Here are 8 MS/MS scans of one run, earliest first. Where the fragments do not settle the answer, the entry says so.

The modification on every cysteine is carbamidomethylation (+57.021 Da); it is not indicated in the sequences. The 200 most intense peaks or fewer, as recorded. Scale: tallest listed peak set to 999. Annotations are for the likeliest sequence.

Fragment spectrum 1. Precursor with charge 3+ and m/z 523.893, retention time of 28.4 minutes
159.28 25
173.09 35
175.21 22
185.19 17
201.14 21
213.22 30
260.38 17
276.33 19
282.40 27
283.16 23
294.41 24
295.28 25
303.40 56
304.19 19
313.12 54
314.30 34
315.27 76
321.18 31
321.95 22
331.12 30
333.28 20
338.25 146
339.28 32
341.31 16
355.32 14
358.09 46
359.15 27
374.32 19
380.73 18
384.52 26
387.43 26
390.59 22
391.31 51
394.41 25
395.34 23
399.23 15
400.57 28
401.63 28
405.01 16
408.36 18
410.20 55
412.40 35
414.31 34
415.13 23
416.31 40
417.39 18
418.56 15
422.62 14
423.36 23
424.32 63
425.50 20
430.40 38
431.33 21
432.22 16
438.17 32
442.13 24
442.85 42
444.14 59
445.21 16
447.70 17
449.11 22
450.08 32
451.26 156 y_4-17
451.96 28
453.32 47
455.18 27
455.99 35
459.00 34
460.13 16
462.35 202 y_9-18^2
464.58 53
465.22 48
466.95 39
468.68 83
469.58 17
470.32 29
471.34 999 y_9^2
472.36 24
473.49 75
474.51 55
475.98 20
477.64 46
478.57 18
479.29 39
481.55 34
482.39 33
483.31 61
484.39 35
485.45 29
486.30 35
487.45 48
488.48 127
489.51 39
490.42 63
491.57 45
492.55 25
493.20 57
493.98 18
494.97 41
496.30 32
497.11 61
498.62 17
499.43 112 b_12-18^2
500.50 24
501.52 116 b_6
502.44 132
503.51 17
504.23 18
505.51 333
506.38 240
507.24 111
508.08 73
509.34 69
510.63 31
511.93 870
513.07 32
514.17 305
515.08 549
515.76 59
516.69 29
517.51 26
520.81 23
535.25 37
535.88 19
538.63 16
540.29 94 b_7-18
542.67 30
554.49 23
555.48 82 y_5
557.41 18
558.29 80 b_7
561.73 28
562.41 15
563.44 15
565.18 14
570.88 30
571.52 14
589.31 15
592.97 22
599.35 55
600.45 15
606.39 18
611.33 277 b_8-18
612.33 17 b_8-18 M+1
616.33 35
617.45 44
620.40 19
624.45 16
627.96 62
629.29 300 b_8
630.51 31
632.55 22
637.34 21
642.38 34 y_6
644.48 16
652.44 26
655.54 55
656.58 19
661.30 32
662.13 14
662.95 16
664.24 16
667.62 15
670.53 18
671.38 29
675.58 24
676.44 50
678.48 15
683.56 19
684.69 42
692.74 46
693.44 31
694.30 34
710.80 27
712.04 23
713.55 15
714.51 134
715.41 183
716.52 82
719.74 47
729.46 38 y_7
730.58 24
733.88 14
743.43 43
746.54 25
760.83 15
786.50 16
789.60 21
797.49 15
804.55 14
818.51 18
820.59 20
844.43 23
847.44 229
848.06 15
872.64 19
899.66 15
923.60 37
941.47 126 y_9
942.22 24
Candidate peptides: {"EGEGGAGAPDSSSFSSK": "high, 99%"}
Calculated monoisotopic mass: 1568.6591 Da | Intensity explained: 23%

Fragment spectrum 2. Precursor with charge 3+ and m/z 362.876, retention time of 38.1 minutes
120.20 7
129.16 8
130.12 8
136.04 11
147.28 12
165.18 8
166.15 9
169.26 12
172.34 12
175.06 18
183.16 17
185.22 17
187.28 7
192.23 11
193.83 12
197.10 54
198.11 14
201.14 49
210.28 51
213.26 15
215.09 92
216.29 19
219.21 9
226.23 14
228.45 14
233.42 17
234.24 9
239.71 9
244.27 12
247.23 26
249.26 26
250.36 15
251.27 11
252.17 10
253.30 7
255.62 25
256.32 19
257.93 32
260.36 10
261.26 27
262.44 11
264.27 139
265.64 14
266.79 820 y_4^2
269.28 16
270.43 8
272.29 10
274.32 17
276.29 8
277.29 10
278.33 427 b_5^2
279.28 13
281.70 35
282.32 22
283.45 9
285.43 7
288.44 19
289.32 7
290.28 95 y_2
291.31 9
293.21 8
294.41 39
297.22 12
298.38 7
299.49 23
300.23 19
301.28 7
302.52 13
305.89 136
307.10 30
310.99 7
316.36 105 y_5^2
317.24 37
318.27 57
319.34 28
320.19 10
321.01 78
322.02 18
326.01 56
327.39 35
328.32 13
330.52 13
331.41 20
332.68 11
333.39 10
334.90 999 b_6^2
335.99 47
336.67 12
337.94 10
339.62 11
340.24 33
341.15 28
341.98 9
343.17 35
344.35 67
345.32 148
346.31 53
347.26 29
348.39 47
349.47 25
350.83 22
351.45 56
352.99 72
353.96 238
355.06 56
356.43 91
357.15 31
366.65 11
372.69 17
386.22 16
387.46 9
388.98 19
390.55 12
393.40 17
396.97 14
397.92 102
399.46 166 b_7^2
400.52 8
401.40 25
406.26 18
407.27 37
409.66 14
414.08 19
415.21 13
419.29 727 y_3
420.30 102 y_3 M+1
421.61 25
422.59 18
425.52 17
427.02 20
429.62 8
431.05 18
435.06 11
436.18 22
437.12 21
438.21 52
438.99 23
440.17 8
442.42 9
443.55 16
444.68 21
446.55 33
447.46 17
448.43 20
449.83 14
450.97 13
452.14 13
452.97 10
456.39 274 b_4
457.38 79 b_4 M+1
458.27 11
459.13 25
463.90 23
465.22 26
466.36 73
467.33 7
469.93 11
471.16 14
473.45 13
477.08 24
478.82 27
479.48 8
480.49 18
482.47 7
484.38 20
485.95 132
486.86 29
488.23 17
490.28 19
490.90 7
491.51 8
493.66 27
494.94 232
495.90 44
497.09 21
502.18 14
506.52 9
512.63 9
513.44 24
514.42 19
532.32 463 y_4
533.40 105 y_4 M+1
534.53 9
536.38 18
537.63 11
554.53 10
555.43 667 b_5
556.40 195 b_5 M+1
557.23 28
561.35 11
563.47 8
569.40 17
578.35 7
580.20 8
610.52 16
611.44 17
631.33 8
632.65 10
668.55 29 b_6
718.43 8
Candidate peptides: {"DKVLVLEDR": "high, 98%"}
Calculated monoisotopic mass: 1085.6081 Da | Intensity explained: 52%

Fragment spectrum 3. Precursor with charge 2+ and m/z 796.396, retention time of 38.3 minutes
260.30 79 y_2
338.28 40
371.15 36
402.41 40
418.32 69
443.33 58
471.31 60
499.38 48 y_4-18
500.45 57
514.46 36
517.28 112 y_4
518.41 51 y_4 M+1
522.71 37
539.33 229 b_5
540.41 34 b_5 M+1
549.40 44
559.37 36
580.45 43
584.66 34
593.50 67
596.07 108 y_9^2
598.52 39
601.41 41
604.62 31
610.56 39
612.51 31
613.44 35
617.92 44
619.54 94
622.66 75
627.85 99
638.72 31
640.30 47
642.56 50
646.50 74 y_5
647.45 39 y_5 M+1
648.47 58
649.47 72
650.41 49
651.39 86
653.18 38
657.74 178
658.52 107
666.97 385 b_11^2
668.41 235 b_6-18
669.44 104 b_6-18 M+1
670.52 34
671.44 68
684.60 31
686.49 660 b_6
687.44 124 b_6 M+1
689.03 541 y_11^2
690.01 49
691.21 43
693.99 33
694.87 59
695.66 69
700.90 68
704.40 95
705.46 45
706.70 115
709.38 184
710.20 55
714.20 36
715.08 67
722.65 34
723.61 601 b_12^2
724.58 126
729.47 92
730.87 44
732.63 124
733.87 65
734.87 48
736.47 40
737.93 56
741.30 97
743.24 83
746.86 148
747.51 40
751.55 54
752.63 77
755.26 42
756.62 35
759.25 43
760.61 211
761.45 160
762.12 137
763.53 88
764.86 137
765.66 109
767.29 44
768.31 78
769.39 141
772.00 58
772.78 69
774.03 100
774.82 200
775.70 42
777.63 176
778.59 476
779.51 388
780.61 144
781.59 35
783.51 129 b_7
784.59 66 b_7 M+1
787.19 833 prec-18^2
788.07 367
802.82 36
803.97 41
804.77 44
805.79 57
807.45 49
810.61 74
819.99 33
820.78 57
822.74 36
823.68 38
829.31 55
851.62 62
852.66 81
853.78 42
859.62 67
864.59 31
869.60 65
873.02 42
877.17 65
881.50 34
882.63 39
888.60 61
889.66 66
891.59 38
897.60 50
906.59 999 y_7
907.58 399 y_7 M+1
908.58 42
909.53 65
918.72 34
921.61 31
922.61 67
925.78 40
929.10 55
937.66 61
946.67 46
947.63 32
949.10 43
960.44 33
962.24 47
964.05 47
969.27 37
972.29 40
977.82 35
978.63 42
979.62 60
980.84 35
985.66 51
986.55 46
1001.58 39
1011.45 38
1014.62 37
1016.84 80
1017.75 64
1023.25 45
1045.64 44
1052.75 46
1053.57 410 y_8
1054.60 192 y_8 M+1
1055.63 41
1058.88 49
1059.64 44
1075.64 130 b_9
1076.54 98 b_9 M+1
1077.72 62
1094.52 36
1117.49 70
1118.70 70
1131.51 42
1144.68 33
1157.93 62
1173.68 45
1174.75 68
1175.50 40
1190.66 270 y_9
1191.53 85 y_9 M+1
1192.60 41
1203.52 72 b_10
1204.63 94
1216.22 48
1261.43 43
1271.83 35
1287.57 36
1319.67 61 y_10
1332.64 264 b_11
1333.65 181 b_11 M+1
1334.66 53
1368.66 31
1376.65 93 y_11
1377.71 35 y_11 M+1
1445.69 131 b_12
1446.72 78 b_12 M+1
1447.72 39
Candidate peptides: {"SKGEHFPYEQEIK": "fairly high, 90%"}
Calculated monoisotopic mass: 1590.7678 Da | Intensity explained: 42%

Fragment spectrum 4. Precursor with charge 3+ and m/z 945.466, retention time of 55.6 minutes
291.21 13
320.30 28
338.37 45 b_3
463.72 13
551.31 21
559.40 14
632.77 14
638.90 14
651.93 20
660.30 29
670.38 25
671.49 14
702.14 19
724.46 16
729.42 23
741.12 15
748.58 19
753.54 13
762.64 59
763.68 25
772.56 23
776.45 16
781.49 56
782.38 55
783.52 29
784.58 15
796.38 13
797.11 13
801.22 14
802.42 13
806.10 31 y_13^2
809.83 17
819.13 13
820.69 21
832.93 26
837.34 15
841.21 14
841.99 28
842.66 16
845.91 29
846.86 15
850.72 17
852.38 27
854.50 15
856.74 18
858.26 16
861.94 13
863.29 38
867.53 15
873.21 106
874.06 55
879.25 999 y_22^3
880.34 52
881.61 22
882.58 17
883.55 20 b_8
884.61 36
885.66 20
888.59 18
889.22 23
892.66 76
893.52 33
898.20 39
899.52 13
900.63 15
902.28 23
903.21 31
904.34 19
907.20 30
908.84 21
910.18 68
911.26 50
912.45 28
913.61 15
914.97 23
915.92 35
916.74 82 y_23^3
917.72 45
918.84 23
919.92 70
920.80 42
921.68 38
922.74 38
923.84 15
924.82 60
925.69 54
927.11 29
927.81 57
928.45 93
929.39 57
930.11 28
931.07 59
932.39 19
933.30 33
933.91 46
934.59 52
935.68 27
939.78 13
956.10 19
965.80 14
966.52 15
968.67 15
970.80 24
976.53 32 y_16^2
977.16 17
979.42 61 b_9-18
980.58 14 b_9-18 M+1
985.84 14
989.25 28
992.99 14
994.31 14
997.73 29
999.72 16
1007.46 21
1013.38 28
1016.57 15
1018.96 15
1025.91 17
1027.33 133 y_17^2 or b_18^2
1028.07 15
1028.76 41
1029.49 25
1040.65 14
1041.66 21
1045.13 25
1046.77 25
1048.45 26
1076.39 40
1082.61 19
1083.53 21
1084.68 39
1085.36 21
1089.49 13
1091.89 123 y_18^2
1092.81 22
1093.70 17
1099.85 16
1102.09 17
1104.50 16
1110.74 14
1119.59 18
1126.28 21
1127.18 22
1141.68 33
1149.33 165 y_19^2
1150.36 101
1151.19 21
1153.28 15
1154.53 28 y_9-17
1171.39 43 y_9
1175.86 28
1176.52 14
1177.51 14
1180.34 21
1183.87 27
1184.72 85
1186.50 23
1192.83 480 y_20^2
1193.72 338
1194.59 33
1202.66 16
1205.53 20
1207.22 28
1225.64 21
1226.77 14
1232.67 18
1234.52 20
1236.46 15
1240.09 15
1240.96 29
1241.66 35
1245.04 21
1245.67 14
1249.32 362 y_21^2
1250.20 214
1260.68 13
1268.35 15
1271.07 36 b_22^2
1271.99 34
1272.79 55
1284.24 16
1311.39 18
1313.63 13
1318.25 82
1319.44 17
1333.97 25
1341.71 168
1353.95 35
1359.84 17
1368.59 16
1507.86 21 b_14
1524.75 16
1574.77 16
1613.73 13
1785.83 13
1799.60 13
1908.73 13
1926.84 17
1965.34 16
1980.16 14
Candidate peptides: {"SIHLSDETNLNSPVRPYENPNYFK": "high, 99%"}
Calculated monoisotopic mass: 2833.3671 Da | Intensity explained: 33%

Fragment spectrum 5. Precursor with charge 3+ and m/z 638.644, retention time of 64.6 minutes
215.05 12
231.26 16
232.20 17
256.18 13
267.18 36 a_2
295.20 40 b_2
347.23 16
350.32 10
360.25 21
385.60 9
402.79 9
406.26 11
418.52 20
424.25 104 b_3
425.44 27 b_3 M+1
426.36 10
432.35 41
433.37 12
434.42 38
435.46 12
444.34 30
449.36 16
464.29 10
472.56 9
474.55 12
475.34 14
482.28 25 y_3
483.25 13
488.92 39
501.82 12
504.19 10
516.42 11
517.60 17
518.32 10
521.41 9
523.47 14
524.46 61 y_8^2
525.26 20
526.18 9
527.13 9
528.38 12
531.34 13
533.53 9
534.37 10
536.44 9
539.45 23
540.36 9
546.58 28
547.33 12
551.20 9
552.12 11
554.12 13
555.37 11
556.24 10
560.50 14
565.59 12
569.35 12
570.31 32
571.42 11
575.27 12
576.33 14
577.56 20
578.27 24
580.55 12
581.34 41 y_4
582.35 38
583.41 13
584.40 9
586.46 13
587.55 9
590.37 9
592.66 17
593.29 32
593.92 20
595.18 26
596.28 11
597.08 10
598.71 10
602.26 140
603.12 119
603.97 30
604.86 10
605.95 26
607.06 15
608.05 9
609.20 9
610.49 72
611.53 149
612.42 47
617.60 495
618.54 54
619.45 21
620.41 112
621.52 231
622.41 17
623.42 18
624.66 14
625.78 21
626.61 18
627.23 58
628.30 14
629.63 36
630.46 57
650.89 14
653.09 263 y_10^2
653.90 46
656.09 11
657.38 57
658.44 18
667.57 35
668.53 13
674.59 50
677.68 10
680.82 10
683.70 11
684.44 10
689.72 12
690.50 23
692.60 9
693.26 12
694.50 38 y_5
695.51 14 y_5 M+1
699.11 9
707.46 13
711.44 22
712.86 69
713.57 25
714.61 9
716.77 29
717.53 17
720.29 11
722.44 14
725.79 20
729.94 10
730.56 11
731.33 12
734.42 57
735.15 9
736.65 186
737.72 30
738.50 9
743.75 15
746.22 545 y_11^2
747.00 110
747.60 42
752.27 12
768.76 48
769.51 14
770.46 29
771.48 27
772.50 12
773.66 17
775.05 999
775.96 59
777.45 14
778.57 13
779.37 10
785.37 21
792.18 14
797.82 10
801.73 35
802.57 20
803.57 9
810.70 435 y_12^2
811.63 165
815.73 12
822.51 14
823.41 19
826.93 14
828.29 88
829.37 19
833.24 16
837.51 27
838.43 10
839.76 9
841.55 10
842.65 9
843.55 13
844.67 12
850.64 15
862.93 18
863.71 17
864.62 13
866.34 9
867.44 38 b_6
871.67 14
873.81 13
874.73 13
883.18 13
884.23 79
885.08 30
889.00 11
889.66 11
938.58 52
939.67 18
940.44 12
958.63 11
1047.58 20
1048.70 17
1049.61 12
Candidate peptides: {"M(ox)FEWTRPQQLVCFR": "high, 99%"}
Calculated monoisotopic mass: 1912.9076 Da | Intensity explained: 21%

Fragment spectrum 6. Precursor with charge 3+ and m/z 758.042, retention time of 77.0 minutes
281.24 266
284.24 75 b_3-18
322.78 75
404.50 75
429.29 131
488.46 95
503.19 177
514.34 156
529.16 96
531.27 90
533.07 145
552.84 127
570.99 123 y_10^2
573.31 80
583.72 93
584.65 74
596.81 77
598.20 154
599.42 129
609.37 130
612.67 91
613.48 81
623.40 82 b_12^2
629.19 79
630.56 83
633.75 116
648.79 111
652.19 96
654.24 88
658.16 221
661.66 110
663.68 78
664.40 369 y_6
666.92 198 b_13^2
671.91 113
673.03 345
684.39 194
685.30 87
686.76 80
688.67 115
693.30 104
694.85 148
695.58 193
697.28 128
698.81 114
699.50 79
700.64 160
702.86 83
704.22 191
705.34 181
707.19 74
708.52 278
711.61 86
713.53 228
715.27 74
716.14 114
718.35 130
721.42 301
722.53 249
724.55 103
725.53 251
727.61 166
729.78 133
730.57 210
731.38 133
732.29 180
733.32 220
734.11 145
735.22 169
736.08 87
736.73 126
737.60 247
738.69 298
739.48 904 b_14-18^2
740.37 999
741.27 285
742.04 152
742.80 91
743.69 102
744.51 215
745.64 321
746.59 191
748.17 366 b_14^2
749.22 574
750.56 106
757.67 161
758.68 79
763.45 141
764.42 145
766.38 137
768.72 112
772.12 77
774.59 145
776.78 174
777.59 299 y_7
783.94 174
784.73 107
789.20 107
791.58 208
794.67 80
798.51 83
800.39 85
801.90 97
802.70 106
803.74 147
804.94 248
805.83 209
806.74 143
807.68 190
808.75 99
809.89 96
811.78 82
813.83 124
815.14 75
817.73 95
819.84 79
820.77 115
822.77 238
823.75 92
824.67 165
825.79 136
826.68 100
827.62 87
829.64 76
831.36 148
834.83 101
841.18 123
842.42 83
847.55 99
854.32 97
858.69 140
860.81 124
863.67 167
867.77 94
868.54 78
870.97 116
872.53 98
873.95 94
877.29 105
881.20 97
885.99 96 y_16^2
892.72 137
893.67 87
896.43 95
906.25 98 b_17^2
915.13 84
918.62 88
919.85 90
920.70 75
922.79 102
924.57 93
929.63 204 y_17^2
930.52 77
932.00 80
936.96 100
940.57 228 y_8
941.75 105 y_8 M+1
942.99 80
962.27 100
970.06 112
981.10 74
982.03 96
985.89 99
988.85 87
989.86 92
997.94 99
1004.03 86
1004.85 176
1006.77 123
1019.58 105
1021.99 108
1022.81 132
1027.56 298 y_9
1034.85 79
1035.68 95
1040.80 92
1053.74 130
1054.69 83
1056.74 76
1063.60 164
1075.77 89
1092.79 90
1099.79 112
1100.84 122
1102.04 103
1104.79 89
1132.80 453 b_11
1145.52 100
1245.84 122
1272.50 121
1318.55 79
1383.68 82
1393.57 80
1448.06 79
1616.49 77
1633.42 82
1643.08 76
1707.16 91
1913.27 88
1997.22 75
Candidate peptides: {"EATISTLETEGISYLDSSDIK": "fairly high, 90%"}
Calculated monoisotopic mass: 2271.1006 Da | Intensity explained: 14%

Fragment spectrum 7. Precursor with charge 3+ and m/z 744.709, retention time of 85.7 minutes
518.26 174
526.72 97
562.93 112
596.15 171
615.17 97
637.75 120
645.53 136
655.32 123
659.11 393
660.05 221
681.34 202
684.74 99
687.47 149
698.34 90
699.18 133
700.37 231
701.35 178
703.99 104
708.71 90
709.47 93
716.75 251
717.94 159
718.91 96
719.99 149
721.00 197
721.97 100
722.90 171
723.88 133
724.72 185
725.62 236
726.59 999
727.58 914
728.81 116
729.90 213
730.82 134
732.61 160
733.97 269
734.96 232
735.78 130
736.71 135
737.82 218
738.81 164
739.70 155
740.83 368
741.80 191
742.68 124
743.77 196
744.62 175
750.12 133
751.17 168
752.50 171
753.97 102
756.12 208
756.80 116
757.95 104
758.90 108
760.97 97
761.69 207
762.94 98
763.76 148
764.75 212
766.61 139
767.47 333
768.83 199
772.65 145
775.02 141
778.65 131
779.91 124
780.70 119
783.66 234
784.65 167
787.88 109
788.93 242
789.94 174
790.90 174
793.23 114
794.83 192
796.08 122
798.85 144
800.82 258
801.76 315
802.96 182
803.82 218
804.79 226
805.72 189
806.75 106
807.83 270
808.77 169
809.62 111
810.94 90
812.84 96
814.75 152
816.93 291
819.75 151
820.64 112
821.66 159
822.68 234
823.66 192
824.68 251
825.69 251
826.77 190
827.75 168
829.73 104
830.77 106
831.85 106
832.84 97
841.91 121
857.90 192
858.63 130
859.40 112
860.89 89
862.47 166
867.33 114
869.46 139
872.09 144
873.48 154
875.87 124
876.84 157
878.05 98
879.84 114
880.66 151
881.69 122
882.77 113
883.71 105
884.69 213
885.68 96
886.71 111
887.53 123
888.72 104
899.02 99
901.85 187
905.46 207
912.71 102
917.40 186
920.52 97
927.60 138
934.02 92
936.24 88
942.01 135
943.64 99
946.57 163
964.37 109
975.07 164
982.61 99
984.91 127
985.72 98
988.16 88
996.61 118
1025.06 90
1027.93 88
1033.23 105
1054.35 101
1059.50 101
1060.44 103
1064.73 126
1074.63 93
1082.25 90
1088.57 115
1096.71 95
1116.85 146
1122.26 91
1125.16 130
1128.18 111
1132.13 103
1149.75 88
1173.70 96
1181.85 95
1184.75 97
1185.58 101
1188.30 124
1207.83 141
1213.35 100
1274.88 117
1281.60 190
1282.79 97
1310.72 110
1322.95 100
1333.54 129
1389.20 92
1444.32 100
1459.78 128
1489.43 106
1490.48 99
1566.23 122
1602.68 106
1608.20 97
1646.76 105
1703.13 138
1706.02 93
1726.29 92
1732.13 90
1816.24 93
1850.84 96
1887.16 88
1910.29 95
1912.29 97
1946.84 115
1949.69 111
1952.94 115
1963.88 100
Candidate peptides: no confident match

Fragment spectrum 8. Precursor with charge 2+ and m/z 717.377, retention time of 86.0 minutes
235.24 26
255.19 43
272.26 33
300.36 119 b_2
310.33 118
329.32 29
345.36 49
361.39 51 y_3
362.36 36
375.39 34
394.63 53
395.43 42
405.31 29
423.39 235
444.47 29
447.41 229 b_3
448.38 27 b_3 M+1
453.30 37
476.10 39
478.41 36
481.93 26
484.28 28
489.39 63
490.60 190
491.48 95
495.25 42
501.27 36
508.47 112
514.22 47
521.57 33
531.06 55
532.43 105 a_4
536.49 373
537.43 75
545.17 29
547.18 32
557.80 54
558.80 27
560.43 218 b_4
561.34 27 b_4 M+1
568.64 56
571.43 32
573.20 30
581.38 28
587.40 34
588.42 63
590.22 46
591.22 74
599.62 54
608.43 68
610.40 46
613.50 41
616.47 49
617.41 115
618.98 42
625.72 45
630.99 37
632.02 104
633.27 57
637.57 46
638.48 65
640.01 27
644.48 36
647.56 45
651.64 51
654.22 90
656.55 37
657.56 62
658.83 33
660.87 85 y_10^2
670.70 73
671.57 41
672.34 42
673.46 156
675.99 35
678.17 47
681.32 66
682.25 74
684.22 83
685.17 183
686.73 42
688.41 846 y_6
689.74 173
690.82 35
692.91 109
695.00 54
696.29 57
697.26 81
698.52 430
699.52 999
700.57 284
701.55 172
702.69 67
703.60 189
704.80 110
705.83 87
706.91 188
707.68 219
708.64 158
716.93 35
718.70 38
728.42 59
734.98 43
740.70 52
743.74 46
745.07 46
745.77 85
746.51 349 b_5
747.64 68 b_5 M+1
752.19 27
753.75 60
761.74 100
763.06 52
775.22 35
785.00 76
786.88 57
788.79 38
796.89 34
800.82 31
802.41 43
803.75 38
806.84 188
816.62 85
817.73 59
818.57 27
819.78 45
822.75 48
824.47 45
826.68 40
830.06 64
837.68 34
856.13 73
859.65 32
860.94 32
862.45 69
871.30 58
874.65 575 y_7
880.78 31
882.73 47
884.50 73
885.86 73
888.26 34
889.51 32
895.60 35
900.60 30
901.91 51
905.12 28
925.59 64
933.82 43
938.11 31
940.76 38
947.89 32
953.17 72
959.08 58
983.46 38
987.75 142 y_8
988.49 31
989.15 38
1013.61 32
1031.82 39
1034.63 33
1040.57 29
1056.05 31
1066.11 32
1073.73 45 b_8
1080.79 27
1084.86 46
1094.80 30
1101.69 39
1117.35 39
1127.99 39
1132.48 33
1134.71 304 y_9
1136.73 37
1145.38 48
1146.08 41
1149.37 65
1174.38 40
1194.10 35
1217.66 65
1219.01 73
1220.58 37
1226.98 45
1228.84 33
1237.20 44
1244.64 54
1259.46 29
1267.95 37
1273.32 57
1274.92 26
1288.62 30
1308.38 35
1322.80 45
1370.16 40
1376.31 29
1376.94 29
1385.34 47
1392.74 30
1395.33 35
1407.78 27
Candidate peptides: {"LWFLWPDDTLK": "high, 99%"}
Calculated monoisotopic mass: 1432.7391 Da | Intensity explained: 21%

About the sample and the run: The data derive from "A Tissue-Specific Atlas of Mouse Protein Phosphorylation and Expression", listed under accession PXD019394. This one is from Mus musculus. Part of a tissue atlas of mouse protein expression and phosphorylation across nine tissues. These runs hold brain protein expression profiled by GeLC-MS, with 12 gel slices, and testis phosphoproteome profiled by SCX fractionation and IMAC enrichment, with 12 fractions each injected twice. Recorded for this sample: run type: fraction series; material: brain; extract: whole proteome, in-gel tryptic digest; fraction: 1. Proteins were proteolysed with trypsin. Acquired on LTQ Orbitrap with CID. Expect fragment mass errors of up to 0.5 m/z.